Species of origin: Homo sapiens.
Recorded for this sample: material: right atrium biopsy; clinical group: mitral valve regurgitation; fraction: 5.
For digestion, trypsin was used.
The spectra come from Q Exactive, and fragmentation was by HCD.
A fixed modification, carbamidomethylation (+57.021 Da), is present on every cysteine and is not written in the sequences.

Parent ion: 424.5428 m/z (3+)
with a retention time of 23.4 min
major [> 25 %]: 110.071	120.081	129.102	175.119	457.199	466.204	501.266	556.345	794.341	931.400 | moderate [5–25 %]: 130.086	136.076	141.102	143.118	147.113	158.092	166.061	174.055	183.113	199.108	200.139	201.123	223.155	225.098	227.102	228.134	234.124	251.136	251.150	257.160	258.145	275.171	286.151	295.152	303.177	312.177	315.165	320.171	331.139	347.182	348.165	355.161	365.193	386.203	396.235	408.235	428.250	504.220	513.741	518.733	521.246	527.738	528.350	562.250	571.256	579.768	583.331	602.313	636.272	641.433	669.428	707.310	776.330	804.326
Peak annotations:
175.119  y1+
303.177  y2+
521.246  y3+
636.272  y4+
707.310  y5+
794.341  y6+
931.400  y7+
466.204  y7++
579.768  y9++
228.134  b2+
158.092  y1-NH3+
286.151  y2-NH3+
504.220  y3-NH3+
776.330  y6-H2O+
457.199  y7-H2O++
513.741  y8-H2O++
571.256  y9-NH3++
200.139  a2+
223.155  int(LH-CO)
225.098  int(HS)
251.150  int(LH)
365.193  int(NLH)
110.071  Imm-H
Top hit: LNLHSADW(diox)QR, probability 90%
Chemical formula: C54H82N18O18
Monoisotopic mass: 1270.6054 Da
Mass error: +0.9 ppm
Intensity explained: 51%
Bonds covered: 9 of 9
Protein: Dystrophin (DMD, P11532)
Species: Homo sapiens
Measured neutral mass: 1270.607 Da
Stretches of unproven order: none